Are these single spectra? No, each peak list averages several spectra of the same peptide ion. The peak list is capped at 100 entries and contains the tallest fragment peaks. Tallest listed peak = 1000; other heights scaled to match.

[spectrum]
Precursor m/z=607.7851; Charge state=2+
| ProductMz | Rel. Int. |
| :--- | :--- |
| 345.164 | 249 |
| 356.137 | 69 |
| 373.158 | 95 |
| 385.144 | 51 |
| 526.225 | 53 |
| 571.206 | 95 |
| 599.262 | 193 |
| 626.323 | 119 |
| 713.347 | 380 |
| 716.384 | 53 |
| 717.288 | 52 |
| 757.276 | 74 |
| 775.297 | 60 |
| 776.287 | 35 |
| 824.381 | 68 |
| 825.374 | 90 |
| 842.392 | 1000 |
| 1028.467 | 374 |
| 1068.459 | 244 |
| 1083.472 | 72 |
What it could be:
1. WWESQGFFK	99%
Intensity explained: 86%
Bond coverage: 6 of 8
Residues the ladder does not order: G6-F8
Identified fragments: {"y7": 842.392, "y6": 713.347, "y8": 1028.467, "a2": 345.164, "b8": 1068.459, "precursor-NH3^2+": 599.262, "y5": 626.323, "b2": 373.158, "y7-NH3": 825.374, "b6-NH3": 757.276, "y7-H2O": 824.381, "b5": 717.288}

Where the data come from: The sample comes from Zea mays. The spectra were recorded with CID fragmentation.